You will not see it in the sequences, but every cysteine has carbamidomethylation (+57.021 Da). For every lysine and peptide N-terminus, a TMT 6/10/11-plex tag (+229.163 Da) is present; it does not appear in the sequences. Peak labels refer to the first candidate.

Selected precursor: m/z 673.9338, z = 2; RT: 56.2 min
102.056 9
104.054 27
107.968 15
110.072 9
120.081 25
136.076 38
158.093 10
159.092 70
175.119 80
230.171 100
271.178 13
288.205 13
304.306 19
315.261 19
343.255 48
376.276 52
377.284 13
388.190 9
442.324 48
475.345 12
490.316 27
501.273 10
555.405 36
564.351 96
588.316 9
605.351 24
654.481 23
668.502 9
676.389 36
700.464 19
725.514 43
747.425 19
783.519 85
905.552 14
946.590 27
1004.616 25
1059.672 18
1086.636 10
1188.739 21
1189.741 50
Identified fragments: 230.171 -> cleaved tag; 564.351 -> y4; 783.519 -> b5; 175.119 -> y1; 442.324 -> b2; 343.255 -> b1; 136.076 -> imm(Y); 555.405 -> b3; 946.590 -> b6; 1004.616 -> y8; 315.261 -> a1; 1059.672 -> b7; 905.552 -> y7; 271.178 -> y2-NH3; 288.205 -> y2; 158.093 -> y1-NH3; 668.502 -> b4
Call: LVILDYIIR [confident]
Formula: C62[13C]4H112N13[15N]O15
Calculated monoisotopic mass: 1345.8536 Da
Explained intensity: 55%
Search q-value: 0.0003
From protein: Phosphatidylinositol 4-kinase type 2-beta (Pi4k2b, Q5XIL2)
Taxon: Rattus norvegicus
Measured neutral mass: 1345.853 Da

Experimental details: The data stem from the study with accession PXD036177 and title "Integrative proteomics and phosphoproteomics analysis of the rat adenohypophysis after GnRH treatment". The sample was obtained from Rattus norvegicus. The sample: material: adenohypophysis; multiplexed conditions: negative control and GnRH (gonadorelin) treated. The proteins were cleaved with trypsin. These are HCD spectra acquired on Q Exactive HF.